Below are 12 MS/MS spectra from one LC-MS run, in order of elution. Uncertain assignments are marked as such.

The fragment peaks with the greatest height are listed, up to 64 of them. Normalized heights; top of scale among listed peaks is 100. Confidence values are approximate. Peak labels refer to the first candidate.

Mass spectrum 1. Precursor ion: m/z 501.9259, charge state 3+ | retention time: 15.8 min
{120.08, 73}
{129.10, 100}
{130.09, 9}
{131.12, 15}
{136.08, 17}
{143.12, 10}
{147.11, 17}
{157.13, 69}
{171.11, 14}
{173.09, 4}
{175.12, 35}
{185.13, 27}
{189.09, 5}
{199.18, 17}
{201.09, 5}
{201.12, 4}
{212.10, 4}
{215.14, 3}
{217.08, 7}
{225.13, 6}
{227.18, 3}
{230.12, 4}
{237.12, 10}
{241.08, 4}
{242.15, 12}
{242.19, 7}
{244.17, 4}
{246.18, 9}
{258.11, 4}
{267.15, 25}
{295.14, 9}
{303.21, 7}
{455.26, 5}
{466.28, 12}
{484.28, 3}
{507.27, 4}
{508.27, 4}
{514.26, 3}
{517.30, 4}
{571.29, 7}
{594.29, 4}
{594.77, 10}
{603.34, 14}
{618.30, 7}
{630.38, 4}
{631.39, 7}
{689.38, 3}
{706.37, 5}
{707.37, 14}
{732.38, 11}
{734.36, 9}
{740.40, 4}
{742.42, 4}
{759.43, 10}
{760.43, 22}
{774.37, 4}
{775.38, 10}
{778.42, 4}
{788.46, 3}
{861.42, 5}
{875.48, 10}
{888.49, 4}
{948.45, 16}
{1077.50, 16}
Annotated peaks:
immonium Y	136.08
a2	157.13
y1	175.12
b2	185.13
y2	303.21
y3	466.28
internal LLQE	484.28
y9-NH3++	594.77
y4	603.34
y5	732.38
y6	861.42
y7	948.45
y8	1077.50
Rank 1: ALLQESEEHYKR as its M+1 isotope
Posterior probability: 99%
Monoisotopic mass: 1501.7525 Da; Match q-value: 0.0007

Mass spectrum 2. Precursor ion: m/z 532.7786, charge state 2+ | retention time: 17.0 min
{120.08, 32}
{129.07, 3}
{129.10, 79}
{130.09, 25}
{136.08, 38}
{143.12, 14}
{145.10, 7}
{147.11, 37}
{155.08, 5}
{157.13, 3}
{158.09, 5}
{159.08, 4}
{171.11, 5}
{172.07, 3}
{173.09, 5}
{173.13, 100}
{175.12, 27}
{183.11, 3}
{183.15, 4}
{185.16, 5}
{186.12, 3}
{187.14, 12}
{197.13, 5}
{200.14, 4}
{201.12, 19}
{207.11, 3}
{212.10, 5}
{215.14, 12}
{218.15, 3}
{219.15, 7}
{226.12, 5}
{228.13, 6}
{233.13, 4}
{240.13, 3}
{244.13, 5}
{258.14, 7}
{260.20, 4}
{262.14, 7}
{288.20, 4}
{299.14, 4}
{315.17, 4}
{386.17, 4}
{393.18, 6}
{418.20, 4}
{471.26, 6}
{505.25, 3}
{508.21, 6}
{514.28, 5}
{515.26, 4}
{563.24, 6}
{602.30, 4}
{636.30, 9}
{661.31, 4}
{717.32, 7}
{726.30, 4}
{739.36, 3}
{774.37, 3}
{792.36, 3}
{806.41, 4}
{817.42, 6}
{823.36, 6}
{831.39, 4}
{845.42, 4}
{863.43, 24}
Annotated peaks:
y1-H2O	129.10
y1-NH3	130.09
y1	147.11
a2	173.13
b2-H2O	183.11
b2	201.12
internal LGG	228.13
b3-H2O	240.13
y2-H2O	244.13
b3	258.14
y2	262.14
b4	315.17
y3	393.18
y4	508.21
y5	636.30
y7	806.41
y8-H2O	845.42
y8	863.43
Rank 1: SLGGIKDMDK as its M+1 isotope
Posterior probability: 99%
Monoisotopic mass: 1062.5379 Da; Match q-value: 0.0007

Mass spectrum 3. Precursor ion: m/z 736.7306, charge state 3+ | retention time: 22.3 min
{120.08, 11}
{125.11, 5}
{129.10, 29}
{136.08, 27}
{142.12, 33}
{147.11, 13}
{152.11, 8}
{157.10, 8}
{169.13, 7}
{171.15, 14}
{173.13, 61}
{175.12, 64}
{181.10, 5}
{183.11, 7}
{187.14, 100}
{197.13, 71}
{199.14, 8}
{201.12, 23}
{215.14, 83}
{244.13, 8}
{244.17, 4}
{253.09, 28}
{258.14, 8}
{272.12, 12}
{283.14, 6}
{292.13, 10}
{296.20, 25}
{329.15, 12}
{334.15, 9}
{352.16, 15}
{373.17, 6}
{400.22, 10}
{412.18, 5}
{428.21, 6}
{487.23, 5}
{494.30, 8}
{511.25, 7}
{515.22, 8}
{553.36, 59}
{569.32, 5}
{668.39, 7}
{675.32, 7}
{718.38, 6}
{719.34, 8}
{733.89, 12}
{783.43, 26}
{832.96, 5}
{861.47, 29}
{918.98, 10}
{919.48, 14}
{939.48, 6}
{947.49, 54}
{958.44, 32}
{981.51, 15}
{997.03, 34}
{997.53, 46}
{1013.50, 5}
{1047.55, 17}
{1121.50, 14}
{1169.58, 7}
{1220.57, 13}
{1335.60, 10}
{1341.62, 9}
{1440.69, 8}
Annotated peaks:
internal VV-CO	171.15
internal TV-CO	173.13
y1	175.12
internal TV-H2O	183.11
a2	187.14
b2-H2O	197.13
internal VV	199.14
internal TV	201.12
b2	215.14
internal DK	244.13
internal TVG	258.14
internal VGD	272.12
b3-H2O	296.20
internal VGDG	329.15
internal EDK	373.17
y4	553.36
y5	668.39
y12++	733.89
y13++	783.43
y14++	832.96
y15++	861.47
y16++	918.98
y16++ M+1	919.48
y17++	947.49
y8	981.51
y18++	997.03
y18++ M+1	997.53
y19++	1047.55
Rank 1: ITVGDGVVTVERPSEDKLHR as its M+1 isotope
Posterior probability: 99%
Monoisotopic mass: 2206.1706 Da; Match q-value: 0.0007

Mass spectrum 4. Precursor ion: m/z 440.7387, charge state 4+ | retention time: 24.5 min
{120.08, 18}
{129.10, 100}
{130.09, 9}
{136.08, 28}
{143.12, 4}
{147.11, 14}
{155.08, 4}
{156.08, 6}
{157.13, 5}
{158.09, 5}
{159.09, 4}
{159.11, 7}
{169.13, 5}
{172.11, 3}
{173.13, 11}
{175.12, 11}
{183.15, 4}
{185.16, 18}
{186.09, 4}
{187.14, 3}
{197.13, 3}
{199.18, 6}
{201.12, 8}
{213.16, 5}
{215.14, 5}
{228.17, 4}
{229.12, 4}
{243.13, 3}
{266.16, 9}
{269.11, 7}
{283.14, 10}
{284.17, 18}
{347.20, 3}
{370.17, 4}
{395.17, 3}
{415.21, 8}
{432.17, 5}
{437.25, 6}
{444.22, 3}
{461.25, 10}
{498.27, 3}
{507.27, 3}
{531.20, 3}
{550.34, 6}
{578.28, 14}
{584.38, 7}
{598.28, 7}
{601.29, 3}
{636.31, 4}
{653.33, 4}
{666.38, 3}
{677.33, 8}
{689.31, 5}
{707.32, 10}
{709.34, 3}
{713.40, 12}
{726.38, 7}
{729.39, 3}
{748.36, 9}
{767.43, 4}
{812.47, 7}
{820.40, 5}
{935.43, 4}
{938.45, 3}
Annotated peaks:
y1-H2O	129.10
y1-NH3	130.09
immonium Y	136.08
y1	147.11
a2	185.16
b2	213.16
y2-H2O	266.16
internal PGQ	283.14
y2	284.17
b7-NH3++	347.20
internal PGQS	370.17
y3	415.21
internal YMH	432.17
y4	578.28
internal PGQSLD	598.28
y5-H2O	689.31
y5	707.32
y12++	709.34
y6	820.40
y7	935.43
Rank 1: IVKPGQSLDLEYMHK as its M+2 isotope
Posterior probability: 99%
Monoisotopic mass: 1756.9182 Da; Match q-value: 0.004

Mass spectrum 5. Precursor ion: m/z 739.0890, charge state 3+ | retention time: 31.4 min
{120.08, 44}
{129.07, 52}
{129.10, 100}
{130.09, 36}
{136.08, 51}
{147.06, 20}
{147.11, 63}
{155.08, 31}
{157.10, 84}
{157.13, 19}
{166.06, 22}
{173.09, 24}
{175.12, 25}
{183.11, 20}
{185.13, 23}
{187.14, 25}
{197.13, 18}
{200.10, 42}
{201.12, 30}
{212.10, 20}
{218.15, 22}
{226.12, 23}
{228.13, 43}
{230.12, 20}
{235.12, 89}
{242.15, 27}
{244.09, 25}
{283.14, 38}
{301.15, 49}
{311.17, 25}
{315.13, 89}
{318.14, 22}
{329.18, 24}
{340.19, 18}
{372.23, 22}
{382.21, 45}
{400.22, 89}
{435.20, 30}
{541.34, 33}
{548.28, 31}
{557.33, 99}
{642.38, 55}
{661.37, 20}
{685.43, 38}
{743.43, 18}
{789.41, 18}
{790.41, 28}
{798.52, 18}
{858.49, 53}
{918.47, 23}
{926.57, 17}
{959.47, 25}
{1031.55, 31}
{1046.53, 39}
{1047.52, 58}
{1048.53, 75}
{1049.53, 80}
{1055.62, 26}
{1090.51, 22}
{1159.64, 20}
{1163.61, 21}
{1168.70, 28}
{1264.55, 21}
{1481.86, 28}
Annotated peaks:
a2	129.10
y1-NH3	130.09
y1	147.11
b2	157.10
y2-NH3	201.12
internal GAT-H2O	212.10
y2	218.15
b3	228.13
internal GAT	230.12
internal GATA	301.15
b4-H2O	311.17
b4	329.18
internal PEL	340.19
a5	372.23
b5-H2O	382.21
b5	400.22
internal PHAE	435.20
internal PHAEI	548.28
y5	557.33
internal PHAEIL	661.37
y6	685.43
y7	798.52
y15++	858.49
y8	926.57
y9	1055.62
b12	1159.64
y10	1168.70
y13	1481.86
Rank 1: VGATAVPHAEILEQIKPELAK as its M+1 isotope
Posterior probability: 99%
Monoisotopic mass: 2213.2420 Da; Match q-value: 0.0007

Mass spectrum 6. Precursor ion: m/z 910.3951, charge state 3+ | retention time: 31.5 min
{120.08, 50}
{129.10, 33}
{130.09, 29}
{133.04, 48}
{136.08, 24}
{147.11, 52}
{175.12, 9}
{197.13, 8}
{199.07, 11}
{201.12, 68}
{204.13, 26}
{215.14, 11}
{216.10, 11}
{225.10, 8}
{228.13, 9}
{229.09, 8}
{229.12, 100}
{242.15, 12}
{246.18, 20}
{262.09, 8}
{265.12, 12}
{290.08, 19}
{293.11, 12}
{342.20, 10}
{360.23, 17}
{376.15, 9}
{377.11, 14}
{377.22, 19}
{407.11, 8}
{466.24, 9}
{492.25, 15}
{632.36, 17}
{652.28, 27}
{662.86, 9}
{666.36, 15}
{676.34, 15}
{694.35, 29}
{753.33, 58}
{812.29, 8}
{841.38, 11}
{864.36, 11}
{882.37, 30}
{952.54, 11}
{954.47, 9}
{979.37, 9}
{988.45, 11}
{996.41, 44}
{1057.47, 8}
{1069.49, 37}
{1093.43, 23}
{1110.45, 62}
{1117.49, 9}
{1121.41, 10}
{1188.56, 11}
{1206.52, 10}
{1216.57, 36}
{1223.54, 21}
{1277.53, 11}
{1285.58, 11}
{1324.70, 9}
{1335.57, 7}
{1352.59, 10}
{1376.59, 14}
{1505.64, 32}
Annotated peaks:
immonium F	120.08
y1-H2O	129.10
y1-NH3	130.09
immonium C(cam)	133.04
immonium Y	136.08
y1	147.11
a2	201.12
internal QS	216.10
internal SH	225.10
internal LN	228.13
internal NN	229.09
b2	229.12
internal IQ	242.15
y2	246.18
internal TC[Carbamidomethyl]	262.09
internal C[Carbamidomethyl]E	290.08
b3	342.20
internal PYD	376.15
internal TC[Carbamidomethyl]D	377.11
y3	377.22
internal C[Carbamidomethyl]DM	407.11
internal IQSH	466.24
y4	492.25
y5	652.28
b6-H2O	676.34
b6	694.35
y6	753.33
internal PYDFC[Carbamidomethyl]E	812.29
y7-H2O	864.36
y7	882.37
b8	954.47
y8	996.41
b9	1069.49
y9-NH3	1093.43
y9	1110.45
y10-NH3	1206.52
b10	1216.57
y10	1223.54
y11-NH3	1335.57
y11	1352.59
b11	1376.59
b12	1505.64
Rank 1: VEIQSHPYDFC[Carbamidomethyl]ELNNETC[Carbamidomethyl]DMVK as its M+1 isotope
Posterior probability: 99%
Monoisotopic mass: 2727.1615 Da; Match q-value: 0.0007

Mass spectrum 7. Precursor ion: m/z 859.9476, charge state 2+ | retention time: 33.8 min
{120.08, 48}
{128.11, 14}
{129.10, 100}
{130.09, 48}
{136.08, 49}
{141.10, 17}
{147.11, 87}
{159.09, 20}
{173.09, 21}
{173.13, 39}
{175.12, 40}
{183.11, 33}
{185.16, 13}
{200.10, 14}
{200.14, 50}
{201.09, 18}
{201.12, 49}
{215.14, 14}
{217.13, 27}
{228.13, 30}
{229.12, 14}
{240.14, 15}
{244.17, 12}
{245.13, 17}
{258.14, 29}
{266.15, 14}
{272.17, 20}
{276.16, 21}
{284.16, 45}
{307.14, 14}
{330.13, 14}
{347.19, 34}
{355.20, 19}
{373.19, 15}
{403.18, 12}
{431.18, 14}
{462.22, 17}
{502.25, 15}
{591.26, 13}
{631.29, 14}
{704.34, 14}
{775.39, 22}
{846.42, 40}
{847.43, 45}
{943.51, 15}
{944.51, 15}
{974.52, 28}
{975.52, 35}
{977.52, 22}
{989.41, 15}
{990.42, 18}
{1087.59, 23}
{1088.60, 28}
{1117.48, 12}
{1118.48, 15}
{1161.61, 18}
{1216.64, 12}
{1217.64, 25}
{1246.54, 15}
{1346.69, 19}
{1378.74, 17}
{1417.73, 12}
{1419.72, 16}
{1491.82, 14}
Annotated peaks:
y1-H2O	129.10
y1-NH3	130.09
y1	147.11
b2	173.09
y2-H2O	258.14
y3	347.19
y4	462.22
b5	502.25
y5	591.26
y6	704.34
y7	775.39
y8	846.42
y8 M+1	847.43
b9	943.51
b9 M+1	944.51
y9	974.52
y9 M+1	975.52
y11	1216.64
y11 M+1	1217.64
Rank 1: ATTVEELKAALEDAEK as its M+1 isotope
Posterior probability: 99%
Monoisotopic mass: 1716.8782 Da; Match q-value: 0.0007

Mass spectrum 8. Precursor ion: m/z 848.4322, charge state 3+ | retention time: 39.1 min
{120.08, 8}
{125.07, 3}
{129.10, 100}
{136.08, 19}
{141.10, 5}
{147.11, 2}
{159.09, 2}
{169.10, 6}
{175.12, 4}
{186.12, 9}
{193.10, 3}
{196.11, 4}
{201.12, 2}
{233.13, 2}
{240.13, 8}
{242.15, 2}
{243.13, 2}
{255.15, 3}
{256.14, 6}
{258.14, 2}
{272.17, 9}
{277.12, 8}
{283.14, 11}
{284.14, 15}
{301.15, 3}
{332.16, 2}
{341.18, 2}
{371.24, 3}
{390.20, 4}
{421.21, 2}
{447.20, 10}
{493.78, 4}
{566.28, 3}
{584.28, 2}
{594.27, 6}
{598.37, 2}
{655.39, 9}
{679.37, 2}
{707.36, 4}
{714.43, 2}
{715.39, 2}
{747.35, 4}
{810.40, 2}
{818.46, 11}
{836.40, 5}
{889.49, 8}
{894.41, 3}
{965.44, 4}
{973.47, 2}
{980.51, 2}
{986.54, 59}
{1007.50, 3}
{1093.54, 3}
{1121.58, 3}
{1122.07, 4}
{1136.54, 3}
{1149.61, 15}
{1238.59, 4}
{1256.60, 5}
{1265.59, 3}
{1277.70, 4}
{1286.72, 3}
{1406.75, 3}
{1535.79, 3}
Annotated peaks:
immonium F	120.08
immonium Y	136.08
internal PA-CO	141.10
immonium W	159.09
internal PA	169.10
y1	175.12
y3++	186.12
internal EK-H2O	240.13
internal LE	243.13
y2-NH3	255.15
internal PW-CO	256.14
internal EK	258.14
y2	272.17
b3-H2O	283.14
internal PW	284.14
b3	301.15
internal YPA	332.16
y3	371.24
internal FLE	390.20
internal EKY	421.21
internal PWY	447.20
y9++	493.78
b5-H2O	566.28
b5	584.28
internal PWYF	594.27
y5	598.37
y6	655.39
internal PWYFL	707.36
b6	747.35
y7	818.46
internal PWYFLE	836.40
y8	889.49
b7	894.41
y9	986.54
b8	1007.50
y18++	1121.58
y18++ M+1	1122.07
b9	1136.54
y10	1149.61
b10	1265.59
y11	1277.70
y12	1406.75
y13	1535.79
Rank 1: DGKPWYFLEEKYPAYGNLVPR as its M+1 isotope
Posterior probability: 99%
Monoisotopic mass: 2541.2692 Da; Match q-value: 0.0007

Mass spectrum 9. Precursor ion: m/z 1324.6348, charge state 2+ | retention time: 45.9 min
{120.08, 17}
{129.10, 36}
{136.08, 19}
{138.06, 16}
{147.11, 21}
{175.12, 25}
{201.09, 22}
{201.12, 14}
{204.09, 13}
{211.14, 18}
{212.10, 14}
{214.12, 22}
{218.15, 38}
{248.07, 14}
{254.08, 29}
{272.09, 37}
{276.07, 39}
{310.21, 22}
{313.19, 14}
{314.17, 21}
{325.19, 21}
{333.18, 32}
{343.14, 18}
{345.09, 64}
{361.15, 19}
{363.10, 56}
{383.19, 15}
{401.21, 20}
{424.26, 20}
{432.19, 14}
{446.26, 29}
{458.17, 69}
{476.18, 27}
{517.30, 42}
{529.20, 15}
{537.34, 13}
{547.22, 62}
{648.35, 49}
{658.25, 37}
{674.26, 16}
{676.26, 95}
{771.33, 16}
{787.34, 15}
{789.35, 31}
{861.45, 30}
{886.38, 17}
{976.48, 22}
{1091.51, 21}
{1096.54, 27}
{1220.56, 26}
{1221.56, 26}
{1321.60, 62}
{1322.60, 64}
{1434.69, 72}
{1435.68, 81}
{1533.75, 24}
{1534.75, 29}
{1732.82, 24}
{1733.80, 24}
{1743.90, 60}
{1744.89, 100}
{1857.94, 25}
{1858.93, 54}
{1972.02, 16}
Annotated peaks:
y1-H2O	129.10
y1	147.11
internal AE	201.09
y2-NH3	201.12
internal PL	211.14
internal NP	212.10
internal NV	214.12
y2	218.15
a2	248.07
b2	276.07
internal PLV	310.21
internal LAE	314.17
internal INP	325.19
y3	333.18
internal C[Carbamidomethyl]SL-H2O	343.14
b3-H2O	345.09
internal C[Carbamidomethyl]SL	361.15
b3	363.10
internal SLAE	401.21
internal NPLV	424.26
internal C[Carbamidomethyl]SLA	432.19
y4	446.26
b4-H2O	458.17
b4	476.18
y5	517.30
b5-H2O	529.20
b5	547.22
b6-H2O	658.25
b6	676.26
b7-H2O	771.33
b7	789.35
y8	861.45
y9	976.48
y10	1091.51
y11	1220.56
y11 M+1	1221.56
y12	1321.60
y12 M+1	1322.60
y13	1434.69
y13 M+1	1435.68
y14	1533.75
y14 M+1	1534.75
y17	1857.94
y17 M+1	1858.93
Rank 1: DC[Carbamidomethyl]SLAEINPLVITEDDNVMALDAK as its M+2 isotope
Posterior probability: 90%
Other contenders: DC[Carbamidomethyl]SLAEIN[Deamidated]PLVITEDDNVMALDAK as its M+1 isotope (confidence 5%)
Monoisotopic mass: 2645.2564 Da; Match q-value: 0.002

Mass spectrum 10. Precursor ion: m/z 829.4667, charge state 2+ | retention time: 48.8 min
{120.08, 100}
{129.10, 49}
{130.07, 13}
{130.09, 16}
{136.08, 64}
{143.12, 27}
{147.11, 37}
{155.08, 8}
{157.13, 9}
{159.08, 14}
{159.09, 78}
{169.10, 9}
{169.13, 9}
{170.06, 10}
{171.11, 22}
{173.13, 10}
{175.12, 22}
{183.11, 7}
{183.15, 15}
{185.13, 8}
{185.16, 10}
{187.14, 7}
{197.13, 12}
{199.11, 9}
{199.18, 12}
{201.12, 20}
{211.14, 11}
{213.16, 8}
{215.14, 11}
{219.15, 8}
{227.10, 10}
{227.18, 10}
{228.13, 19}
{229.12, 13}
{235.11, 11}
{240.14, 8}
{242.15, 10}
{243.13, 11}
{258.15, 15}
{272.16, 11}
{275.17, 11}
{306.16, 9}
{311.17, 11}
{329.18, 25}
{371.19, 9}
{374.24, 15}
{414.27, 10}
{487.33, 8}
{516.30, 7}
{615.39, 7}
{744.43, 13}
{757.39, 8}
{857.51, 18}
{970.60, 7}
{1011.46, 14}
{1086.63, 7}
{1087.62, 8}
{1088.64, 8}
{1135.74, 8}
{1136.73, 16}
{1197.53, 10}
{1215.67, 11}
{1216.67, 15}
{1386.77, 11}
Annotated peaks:
y1-H2O	129.10
y1-NH3	130.09
y1	147.11
b2	159.08
internal GIG	228.13
y2-NH3	258.15
b3	272.16
y2	275.17
b4-H2O	311.17
b4	329.18
y3	374.24
y4	487.33
y5	615.39
y6	744.43
y7	857.51
y8	970.60
Rank 1: TGIGIEDILEQIVQK as its M+2 isotope
Posterior probability: 99%
Monoisotopic mass: 1654.9142 Da; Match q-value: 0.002

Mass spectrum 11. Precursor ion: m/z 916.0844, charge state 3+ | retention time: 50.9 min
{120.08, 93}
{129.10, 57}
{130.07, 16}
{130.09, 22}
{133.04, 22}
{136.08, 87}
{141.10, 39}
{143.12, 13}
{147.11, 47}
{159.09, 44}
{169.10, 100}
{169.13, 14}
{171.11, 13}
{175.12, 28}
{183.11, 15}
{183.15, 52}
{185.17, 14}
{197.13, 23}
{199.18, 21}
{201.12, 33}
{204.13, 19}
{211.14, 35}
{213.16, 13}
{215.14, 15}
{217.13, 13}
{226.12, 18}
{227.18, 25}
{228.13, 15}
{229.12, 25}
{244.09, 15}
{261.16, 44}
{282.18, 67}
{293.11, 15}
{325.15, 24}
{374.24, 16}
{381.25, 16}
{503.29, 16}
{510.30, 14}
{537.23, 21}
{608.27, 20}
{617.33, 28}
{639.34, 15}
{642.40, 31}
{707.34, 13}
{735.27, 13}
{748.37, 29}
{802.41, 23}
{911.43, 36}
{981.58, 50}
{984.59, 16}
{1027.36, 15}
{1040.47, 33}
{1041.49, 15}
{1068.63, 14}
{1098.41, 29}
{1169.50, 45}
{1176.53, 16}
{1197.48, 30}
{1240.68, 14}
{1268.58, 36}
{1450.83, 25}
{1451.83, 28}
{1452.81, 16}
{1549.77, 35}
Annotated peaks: no assignments
Rank 1: no confident match

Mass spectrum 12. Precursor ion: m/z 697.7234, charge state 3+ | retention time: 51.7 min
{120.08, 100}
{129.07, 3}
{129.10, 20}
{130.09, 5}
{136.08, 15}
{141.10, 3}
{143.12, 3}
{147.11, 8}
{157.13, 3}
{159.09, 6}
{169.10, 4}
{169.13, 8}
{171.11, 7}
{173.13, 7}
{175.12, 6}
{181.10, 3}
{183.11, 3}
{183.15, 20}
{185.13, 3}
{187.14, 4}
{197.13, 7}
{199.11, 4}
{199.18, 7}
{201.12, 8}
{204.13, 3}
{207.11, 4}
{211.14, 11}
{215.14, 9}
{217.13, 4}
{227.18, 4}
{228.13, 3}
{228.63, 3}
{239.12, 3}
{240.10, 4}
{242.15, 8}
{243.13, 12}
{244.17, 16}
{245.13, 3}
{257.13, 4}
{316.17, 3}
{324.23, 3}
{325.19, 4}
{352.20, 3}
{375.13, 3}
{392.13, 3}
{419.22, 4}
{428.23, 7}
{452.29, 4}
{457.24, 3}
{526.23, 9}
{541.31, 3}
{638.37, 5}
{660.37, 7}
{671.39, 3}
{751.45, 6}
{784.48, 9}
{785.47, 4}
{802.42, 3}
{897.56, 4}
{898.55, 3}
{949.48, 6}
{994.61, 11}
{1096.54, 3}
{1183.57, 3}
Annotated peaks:
immonium F	120.08
y1-H2O	129.10
y1-NH3	130.09
y1	147.11
immonium W	159.09
internal LS-CO	173.13
internal LS-H2O	183.11
internal IL-CO	199.18
internal LS	201.12
b2-NH3	211.14
internal FP-CO	217.13
internal IL	227.18
internal LQ	242.15
y2	244.17
internal FP	245.13
internal PIL	324.23
b3-H2O	325.19
internal DC[Carbamidomethyl]V	375.13
internal LQW	428.23
internal PILQ	452.29
internal ILQW	541.31
internal PILQW	638.37
y5	671.39
internal PILQWL	751.45
y6	784.48
y13-H2O++	785.47
b7	802.42
y7	897.56
b8	949.48
y8	994.61
b9	1096.54
Rank 1: VKDC[Carbamidomethyl]VLSFFPILQWLPK as its M+1 isotope
Posterior probability: 99%
Monoisotopic mass: 2089.1434 Da; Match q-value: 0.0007

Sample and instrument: Protein digestion was performed with trypsin. Spectra from Q Exactive HF, fragmentation method HCD.